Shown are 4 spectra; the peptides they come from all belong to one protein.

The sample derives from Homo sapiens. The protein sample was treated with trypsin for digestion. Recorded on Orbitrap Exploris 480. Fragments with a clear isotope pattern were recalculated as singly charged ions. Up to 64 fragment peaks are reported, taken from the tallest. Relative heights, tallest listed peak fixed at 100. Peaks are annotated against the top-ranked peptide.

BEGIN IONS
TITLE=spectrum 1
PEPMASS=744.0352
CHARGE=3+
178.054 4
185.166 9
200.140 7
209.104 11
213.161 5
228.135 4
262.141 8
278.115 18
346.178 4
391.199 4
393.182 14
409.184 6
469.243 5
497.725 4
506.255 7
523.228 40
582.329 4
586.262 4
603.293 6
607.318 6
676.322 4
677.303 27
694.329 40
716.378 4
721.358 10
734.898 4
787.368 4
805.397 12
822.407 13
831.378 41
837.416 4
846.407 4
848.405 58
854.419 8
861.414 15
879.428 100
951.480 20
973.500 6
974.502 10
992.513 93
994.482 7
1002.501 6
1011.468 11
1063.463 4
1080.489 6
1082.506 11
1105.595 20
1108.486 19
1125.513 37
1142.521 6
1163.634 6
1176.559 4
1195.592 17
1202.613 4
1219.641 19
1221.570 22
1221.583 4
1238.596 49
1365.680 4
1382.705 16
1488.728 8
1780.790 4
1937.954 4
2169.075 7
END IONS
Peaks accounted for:
879.428,y8
992.513,y9
848.405,b8
1238.596,b11
831.378,b8-NH3
523.228,b5
1125.513,b10
677.303,b7
1221.570,b11-NH3
1105.595,y10
1219.641,y11
1108.486,b10-NH3
278.115,internal YN
1382.705,y12
861.414,y8-H2O
393.182,y3
822.407,y7
209.104,b2
1011.468,b9
974.502,y9-H2O
721.358,y6
854.419,b16-NH3^2
262.141,y2
200.140,internal NI-CO
603.293,internal PGK(carb)YN
1002.501,y18-H2O^2
607.318,y5
409.184,b4
228.135,internal NI
1365.680,y12-NH3
391.199,internal YNI
1202.613,y11-NH3
716.378,internal PGK(carb)YNI
497.725,b9-NH3^2
Likeliest peptide: HAAENPGK(carb)YNILGTNTIMDK
ID confidence: 0.90

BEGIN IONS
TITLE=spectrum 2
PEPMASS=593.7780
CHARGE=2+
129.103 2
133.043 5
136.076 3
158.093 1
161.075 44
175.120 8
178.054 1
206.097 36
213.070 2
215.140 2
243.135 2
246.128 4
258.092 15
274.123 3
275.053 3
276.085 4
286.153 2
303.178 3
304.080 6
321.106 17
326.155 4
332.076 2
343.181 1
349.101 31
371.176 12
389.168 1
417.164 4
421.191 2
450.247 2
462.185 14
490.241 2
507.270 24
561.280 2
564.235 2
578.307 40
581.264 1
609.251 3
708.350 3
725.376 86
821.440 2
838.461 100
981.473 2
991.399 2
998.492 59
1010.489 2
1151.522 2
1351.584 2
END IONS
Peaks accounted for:
838.461,y7
725.376,y6
998.492,y8
161.075,a1
578.307,y5
349.101,b2
507.270,y4
321.106,a2
462.185,b3
175.120,y1
133.043,imm(C(cam))
246.128,internal C(cam)L-CO
274.123,internal C(cam)L
303.178,y2
609.251,b4
708.350,y6-NH3
450.247,y3
286.153,y2-NH3
421.191,internal C(cam)LF
821.440,y7-NH3
490.241,y4-NH3
981.473,y8-NH3
561.280,y5-NH3
158.093,y1-NH3
581.264,a4
Likeliest peptide: (cam)-MC(cam)LFAGFQR
ID confidence: 0.85
Competing matches: M(cam)C(cam)LFAGFQR (0.05)

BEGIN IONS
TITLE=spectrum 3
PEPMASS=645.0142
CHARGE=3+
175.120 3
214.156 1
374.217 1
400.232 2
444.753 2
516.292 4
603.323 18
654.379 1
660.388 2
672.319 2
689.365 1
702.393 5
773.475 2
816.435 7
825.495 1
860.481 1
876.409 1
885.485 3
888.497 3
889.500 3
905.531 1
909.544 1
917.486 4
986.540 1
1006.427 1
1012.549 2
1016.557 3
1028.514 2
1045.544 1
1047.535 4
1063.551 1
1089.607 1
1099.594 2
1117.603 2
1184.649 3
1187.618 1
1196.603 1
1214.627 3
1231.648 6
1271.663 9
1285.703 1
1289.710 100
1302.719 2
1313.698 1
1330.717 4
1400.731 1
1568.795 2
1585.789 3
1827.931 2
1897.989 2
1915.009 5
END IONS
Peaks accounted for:
603.323,y6
816.435,y8
1231.648,b10
702.393,y7
1330.717,b11
516.292,y5
917.486,y9
1016.557,b8
889.500,b7 M+1
888.497,b7
1214.627,b10-NH3
175.120,y1
1117.603,b9
1302.719,a11
444.753,b7^2
1099.594,b9-H2O
1028.514,y10-NH3
400.232,b3
773.475,b6
660.388,b5
1045.544,y10
1313.698,b11-NH3
1400.731,b12-NH3
374.217,y3
1089.607,a9
Likeliest peptide: KRN(deam)FILDQTNVSAAAQR
ID confidence: 0.85
Competing matches: KR(cit)NFILDQTNVSAAAQR (0.05)

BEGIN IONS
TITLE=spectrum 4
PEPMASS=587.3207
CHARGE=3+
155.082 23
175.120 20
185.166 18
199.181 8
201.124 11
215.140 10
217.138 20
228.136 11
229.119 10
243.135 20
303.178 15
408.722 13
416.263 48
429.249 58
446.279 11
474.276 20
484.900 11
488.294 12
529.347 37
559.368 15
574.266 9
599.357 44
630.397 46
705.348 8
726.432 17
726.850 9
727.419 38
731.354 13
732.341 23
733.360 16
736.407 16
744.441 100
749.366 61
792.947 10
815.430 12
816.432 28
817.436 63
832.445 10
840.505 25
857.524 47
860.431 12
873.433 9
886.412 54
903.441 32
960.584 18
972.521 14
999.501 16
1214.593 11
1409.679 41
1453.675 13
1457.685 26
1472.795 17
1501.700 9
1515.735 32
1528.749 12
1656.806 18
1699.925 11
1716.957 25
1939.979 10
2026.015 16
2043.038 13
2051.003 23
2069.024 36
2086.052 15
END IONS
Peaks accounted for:
744.441,y6
886.412,b8-NH3
416.263,y3
857.524,y7
630.397,y5
727.419,y6-NH3
529.347,y4
903.441,b8
816.432,y14^2
840.505,y7-NH3
732.341,b7
175.120,y1
726.432,y6-H2O
999.501,b9-NH3
303.178,y2
1214.593,b11-NH3
574.266,b5
Likeliest peptide: KQMADTGK(carb)LNTLLQR
ID confidence: 0.90

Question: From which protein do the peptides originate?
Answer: Heterogeneous nuclear ribonucleoprotein U (HNRNPU, Q00839).

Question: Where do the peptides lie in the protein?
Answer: HAAENPGKYNILGTNTIMDK (517-536), KQMADTGKLNTLLQR (544-558), KRNFILDQTNVSAAAQR (574-590), MCLFAGFQR (593-601).

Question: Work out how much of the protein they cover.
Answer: The peptides include 61 of the 825 residues of the protein (7%).